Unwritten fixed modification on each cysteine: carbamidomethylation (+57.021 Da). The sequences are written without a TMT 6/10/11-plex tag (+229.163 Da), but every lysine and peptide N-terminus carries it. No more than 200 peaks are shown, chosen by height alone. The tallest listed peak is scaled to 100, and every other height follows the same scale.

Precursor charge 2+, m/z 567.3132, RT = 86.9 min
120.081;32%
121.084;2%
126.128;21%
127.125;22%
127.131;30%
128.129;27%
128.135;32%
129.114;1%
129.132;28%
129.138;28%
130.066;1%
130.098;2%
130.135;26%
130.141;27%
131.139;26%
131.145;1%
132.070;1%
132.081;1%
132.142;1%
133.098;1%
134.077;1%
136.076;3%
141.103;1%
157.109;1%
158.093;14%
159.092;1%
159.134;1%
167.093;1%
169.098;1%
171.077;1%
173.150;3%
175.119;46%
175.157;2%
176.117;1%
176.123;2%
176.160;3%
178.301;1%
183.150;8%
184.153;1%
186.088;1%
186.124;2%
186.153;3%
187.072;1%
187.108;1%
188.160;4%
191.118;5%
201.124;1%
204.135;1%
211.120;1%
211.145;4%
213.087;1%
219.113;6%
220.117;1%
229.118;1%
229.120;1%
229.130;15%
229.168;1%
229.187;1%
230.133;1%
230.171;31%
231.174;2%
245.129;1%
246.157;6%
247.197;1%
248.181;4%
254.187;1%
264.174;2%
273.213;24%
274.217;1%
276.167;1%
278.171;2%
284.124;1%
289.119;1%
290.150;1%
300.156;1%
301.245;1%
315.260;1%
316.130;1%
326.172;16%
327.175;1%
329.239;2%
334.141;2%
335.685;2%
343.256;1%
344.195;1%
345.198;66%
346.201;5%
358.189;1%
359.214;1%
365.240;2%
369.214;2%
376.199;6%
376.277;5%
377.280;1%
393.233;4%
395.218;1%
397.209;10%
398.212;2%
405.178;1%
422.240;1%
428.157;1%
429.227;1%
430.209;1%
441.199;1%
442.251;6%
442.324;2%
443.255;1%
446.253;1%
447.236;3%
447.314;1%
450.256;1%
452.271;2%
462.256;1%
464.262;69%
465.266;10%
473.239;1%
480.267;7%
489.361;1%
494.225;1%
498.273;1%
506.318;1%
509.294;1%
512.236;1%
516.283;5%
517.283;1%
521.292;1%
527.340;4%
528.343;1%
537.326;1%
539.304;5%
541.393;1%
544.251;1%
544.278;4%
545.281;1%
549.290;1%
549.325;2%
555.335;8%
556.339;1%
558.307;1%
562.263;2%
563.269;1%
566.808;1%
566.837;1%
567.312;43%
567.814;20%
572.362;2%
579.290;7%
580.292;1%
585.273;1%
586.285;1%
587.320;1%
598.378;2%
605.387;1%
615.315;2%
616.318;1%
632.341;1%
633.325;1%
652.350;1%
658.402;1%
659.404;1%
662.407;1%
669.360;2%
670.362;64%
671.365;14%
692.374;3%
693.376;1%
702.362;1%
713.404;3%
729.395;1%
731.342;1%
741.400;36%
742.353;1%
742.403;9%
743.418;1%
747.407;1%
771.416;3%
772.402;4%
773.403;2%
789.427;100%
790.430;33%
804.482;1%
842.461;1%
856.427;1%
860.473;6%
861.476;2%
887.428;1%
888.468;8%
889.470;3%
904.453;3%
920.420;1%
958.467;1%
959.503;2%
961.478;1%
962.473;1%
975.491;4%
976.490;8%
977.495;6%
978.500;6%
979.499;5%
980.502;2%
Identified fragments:
y1 175.119
y2 246.157
y4 464.262
y5 579.290
y5(2+) 290.150
y6 692.374
y7 789.427
y7(2+) 395.218
b1 345.198
b2 442.251
b3 555.335
b4 670.362
b5 741.400
b6 888.468
b7 959.503
y1-18 157.109
y1-17 158.093
y2-17 229.130
y3-17 376.199
y4-18 446.253
y4-17 447.236
y5-17 562.263
y7-18 771.416
y7-17 772.402
b3-18 537.326
b4-18 652.350
a3 527.340
a5 713.404
a6 860.473
precursor-18(2+) 558.307
precursor(2+) 567.312
int PL-28 183.150
int DA 187.072
int AF-28 191.118
int LD-28 201.124
int PL 211.145
int AF 219.113
int LD 229.118
int LDA 300.156
int PLD 326.172
int DAF 334.141
int PLDA 397.209
int DAFA 405.178
int PLDAF 544.278
int PLDAFA 615.315
F immonium 120.081
R immonium 129.114
tag ion 230.171
tag reporter 126.128
tag reporter 127.125
tag reporter 127.131
tag reporter 128.129
tag reporter 128.135
tag reporter 129.132
tag reporter 129.138
tag reporter 130.135
tag reporter 130.141
tag reporter 131.139
tag reporter 131.145
F immonium isotope 121.084
y1 isotope 176.123
int PL-28 isotope 184.153
int AF isotope 220.117
y2-17 isotope 230.133
tag ion isotope 231.174
int PLD isotope 327.175
b1 isotope 346.201
int PLDA isotope 398.212
b2 isotope 443.255
y4 isotope 465.266
a3 isotope 528.343
int PLDAF isotope 545.281
b3 isotope 556.339
y5-17 isotope 563.269
precursor(2+) isotope 567.814
y5 isotope 580.292
int PLDAFA isotope 616.318
b4 isotope 671.365
y6 isotope 693.376
b5 isotope 742.403
y7-17 isotope 773.403
y7 isotope 790.430
a6 isotope 861.476
b6 isotope 889.470
Peptide: DPLDAFAR
How sure: 99%
Mods: only the fixed ones
Mass error: +3.4 ppm
From protein: ArfGAP with dual PH domains 1 (Adap1, E9PY16)
Residues: 287-294
Taxon: Mus musculus
Measured neutral mass: 1132.612 Da

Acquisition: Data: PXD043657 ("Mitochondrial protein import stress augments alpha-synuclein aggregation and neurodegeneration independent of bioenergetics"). In terms of species, the sample is from Mus musculus. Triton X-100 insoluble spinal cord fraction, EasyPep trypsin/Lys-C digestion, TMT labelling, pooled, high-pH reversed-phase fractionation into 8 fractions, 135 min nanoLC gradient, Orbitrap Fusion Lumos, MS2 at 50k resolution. Conditions of this sample: material: spinal cord, Triton X-100 insoluble fraction; extract: 0.5% Triton X-100 insoluble fraction. Peptides were generated by digestion with trypsin. MS/MS acquired on Orbitrap Fusion Lumos.